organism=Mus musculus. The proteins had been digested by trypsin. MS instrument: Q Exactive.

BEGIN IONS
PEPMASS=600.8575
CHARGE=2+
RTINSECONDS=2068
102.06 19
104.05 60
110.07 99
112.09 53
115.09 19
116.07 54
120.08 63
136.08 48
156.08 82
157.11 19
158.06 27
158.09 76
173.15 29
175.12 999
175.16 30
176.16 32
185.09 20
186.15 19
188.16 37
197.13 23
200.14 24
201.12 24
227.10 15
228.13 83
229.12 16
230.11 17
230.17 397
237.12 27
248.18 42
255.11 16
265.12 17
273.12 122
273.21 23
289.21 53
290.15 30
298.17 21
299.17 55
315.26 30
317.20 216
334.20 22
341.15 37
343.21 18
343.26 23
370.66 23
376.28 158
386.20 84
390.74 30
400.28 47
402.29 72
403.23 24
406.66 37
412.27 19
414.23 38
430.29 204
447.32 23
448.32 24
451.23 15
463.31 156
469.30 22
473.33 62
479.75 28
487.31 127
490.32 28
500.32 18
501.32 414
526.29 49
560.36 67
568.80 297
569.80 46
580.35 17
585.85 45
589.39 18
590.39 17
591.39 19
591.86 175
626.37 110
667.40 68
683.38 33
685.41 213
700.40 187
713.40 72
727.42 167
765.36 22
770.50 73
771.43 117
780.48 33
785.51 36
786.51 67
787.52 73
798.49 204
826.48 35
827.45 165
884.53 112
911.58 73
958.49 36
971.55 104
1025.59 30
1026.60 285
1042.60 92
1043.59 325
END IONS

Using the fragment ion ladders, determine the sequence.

Precursor record: m/z 600.8575 | charge 2+ | neutral mass 1199.700 Da.

Stepping through the y ions from the C-terminus, beginning from water plus a proton (19.018):
y1 175.12: +156.10 = R
y2 290.15: +115.03 = D
y3 403.23: +113.08 = L/I
y? 700.40: +297.17 = a gap (residues unknown)
y? 771.43: +71.03 = A
y? 884.53: +113.10 = L/I
Mass difference, last y ion to MH+: 316.18 = S with the terminal +229.16

Reading the b ions from the N-terminus, with a proton (1.007) as the start:
b1 317.20: +316.19 = S with the terminal +229.16
b2 430.29: +113.09 = L/I
b3 501.32: +71.03 = A
b5 685.41: +184.09 = perhaps P + S (order unknown)
b6 798.49: +113.08 = L/I
b7 911.58: +113.09 = L/I
b8 1026.60: +115.02 = D
End of the b ladder to MH+ - H2O: 156.10 = R

Result: (+229.16)-SLA[gap 184.09]LLDR, incomplete where a mass is shown. L = Leu or Ile.

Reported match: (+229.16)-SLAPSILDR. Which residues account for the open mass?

184.09: PS, 184.085 by calculation
Whole peptide: calculated 1199.708 Da, measured 1199.700.

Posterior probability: 99%
Fragment assignments: y1 = 175.12, y2 = 290.15, y3 = 403.23, y6 = 700.40, y7 = 771.43, y8 = 884.53, b1 = 317.20, b2 = 430.29, b3 = 501.32, b5 = 685.41, b6 = 798.49, b7 = 911.58, b8 = 1026.60, y1-18 = 157.11, y1-17 = 158.09, y2-17 = 273.12, y3-17 = 386.20, y6-17 = 683.38, b2-18 = 412.27, b5-18 = 667.40, b6-18 = 780.48, a1 = 289.21, a2 = 402.29, a3 = 473.33, a6 = 770.50, precursor-18(2+) = 591.86, int PS = 185.09, int SI = 201.12, int LD = 229.12, int PSI = 298.17, int PSILD = 526.29, Imm-R-17 = 112.09, whole tag = 230.17